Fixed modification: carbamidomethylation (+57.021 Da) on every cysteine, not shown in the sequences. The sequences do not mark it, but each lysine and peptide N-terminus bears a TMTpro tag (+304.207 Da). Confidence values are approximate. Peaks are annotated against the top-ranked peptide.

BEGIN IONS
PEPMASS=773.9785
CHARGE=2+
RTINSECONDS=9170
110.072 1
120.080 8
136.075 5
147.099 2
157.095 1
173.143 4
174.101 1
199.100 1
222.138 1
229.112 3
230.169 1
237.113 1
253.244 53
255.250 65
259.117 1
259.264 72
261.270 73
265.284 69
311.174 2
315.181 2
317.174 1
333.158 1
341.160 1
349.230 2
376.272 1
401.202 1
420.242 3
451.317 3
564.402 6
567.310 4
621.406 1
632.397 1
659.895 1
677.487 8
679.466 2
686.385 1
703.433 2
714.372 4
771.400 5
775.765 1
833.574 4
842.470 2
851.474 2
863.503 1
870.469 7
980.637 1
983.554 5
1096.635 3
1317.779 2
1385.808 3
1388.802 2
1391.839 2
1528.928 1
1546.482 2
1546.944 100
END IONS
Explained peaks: 120.080 [F immonium]; 420.242 [b1]; 451.317 [y1]; 564.402 [y2]; 567.310 [b2]; 677.487 [y3]; 686.385 [a3]; 714.372 [b3]; 771.400 [b4]; 833.574 [y5]; 842.470 [a5]; 870.469 [b5]; 980.637 [y6]; 983.554 [b6]; 1096.635 [b7]; 1546.944 [precursor]
Suggested sequence: DFFGVILK - 90%
Precursor mass error: +0.5 ppm | Cleavages seen: 7 of 7 | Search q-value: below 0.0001 | Order not shown by the fragments: none

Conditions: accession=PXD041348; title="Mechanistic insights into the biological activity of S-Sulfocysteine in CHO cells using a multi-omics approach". Species of origin: Cricetulus griseus. Experimental condition: run type: fraction series; strain: CHO-K1 GS; material: cells; extract: tryptic peptides, high pH reversed-phase fraction; fraction: fraction 4. For digestion, trypsin was used. MS instrument: timsTOF Pro.